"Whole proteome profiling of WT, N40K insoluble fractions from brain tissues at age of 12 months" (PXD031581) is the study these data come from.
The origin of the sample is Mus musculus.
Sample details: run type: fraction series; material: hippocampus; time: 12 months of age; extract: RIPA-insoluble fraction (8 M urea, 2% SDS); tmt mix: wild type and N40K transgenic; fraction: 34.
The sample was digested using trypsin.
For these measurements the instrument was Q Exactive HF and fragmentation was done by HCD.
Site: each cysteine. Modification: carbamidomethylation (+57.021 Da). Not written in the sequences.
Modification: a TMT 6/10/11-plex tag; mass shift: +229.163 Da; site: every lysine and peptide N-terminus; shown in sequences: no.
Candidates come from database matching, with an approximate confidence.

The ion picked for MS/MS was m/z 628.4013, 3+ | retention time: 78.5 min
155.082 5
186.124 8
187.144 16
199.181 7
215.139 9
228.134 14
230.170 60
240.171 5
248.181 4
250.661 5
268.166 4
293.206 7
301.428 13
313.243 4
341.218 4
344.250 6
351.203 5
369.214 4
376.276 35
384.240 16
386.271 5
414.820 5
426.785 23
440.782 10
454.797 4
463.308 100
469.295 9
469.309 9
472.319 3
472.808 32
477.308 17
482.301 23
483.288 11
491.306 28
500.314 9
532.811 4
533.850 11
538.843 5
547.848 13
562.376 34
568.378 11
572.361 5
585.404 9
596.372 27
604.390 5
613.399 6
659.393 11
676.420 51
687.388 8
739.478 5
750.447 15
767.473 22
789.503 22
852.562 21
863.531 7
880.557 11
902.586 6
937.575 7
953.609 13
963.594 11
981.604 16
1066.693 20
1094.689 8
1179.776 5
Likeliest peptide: RNIPGITLLNVSK
Estimated confidence: 99%
Molecular formula: C79[13C]8H153N21[15N]2O22
Theoretical neutral mass: 1882.1770 Da
Precursor mass error: +2.7 ppm
Bonds covered: 11 of 12
Order not shown by the fragments: P4-G5
Fragment matches: internal PG (155.082), internal IT-CO (187.144), internal IT (215.139), internal NI (228.134), whole tag (230.170), b2 2+ (250.661), internal IPG (268.166), internal LLN (341.218), internal PGIT (369.214), y1 (376.276), b5 2+ (384.240), b1 (386.271), b6 2+ (440.782), y2 (463.308), a2 (472.319), b2-H2O (482.301), b2-NH3 (483.288), b7 2+ (491.306), b2 (500.314), b8-H2O 2+ (538.843), b8 2+ (547.848), y3 (562.376), a3 (585.404), b3-NH3 (596.372), b9 2+ (604.390), b3 (613.399), y4-NH3 (659.393), y4 (676.420), a5 (739.478), b5-NH3 (750.447), b5 (767.473), y5 (789.503), a6 (852.562), b6-NH3 (863.531), b6 (880.557), y6 (902.586), a7 (953.609), b7-H2O (963.594), b7 (981.604), a8 (1066.693), b8 (1094.689)